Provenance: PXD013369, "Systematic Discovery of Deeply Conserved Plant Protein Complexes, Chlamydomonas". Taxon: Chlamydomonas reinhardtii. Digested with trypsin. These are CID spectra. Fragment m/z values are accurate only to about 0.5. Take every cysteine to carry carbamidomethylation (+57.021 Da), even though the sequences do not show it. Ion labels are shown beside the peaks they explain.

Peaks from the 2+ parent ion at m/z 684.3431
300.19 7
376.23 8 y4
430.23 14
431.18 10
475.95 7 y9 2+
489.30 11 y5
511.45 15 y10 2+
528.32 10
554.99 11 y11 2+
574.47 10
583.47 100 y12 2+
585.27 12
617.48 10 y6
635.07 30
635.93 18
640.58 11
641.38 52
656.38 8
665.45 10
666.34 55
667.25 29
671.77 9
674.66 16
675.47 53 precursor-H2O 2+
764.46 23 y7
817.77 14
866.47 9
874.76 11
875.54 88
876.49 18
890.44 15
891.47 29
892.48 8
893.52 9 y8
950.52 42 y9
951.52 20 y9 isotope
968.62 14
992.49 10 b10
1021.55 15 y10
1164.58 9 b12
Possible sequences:
  SDGSAGEFKLTAGK - confident, 99%
Calculated mass: 1366.6729 Da
Error: -0.9 ppm
Share of listed intensity explained: 41%
Backbone bonds with an ion: 10 of 13
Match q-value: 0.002
From protein: Calreticulin (Q9STD3)
Taxon: Chlamydomonas reinhardtii
Measured neutral mass: 1366.672 Da